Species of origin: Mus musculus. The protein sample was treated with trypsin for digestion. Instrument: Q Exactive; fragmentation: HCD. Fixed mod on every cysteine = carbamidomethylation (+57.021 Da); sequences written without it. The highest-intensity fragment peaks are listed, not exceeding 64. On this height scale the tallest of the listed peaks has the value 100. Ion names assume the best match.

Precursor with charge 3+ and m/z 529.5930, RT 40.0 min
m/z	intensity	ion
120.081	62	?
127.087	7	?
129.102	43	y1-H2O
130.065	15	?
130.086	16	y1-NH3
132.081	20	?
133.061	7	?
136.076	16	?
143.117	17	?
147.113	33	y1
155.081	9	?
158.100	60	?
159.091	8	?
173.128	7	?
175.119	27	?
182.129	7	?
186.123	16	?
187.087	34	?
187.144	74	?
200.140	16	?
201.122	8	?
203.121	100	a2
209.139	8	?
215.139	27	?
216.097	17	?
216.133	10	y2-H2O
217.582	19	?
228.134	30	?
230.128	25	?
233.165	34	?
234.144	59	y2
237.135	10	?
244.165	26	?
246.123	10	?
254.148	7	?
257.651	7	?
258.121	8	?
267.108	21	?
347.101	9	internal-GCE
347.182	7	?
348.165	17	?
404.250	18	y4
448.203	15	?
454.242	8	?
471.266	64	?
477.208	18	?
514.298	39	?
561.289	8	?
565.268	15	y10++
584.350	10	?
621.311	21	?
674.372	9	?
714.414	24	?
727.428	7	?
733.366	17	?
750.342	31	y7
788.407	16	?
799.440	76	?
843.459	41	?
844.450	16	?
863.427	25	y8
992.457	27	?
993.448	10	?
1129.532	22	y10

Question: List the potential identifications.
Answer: MVQVHELGCEGISK (99%)

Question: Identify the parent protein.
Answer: Protein transport protein Sec23A (Sec23a, Q01405), residues 172 to 185.